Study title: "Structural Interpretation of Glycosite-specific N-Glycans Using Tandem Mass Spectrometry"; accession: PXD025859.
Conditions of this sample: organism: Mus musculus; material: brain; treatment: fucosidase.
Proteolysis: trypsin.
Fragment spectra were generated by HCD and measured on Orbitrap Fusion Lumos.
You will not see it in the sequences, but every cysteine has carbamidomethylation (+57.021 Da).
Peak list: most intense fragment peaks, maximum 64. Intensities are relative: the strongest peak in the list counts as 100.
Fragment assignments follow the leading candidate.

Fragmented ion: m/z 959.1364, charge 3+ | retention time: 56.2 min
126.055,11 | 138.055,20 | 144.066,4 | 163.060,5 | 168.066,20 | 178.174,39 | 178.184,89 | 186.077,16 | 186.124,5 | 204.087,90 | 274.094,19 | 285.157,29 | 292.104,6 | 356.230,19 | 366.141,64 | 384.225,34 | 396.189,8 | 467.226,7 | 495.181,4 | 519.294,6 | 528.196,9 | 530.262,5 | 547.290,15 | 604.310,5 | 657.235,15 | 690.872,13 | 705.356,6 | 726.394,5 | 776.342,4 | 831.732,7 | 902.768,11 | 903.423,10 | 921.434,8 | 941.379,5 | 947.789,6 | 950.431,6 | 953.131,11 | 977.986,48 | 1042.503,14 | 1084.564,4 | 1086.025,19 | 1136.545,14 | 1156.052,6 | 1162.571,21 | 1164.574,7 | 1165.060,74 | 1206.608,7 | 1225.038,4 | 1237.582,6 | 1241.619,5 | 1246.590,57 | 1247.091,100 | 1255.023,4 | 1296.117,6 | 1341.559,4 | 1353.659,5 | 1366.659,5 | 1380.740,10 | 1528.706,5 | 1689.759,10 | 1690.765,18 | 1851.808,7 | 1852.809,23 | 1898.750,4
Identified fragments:
- y18++, 977.986
- y19++ +E, 1042.503
- y20++ +S, 1086.025
- y21++ +T, 1136.545
- y22++ +G, 1165.060
- y23++ +Y, 1246.590
- y24++ +V, 1296.117
- b3+ +AVN, 285.157
- b4+ +V, 384.225
- b5+ +Y, 547.290
- b6+ +G, 604.310
- b7+ +T, 705.356
- b9+ +SE, 921.434
- y22-H2O++, 1156.052
- y23-H2O++, 1237.582
- b5-NH3+, 530.262
- b9-H2O+, 903.423
- a4+, 356.230
- a5+, 519.294
- p-H2O+++, 953.131
- y23++ iso1, 1247.091
Ranked matches: {"AVNVYGTSEPSQESELTAVGEKPEEPK": "highly likely, 90%"}
Modifications: none
Calculated monoisotopic mass: 2874.3771 Da
Error: +3.6 ppm
Explained intensity: 44%
From protein: Myosin light chain kinase, smooth muscle (Mylk, Q6PDN3)
Position in protein: 1428-1454
Protein's organism: Mus musculus
Neutral mass: 2874.387 Da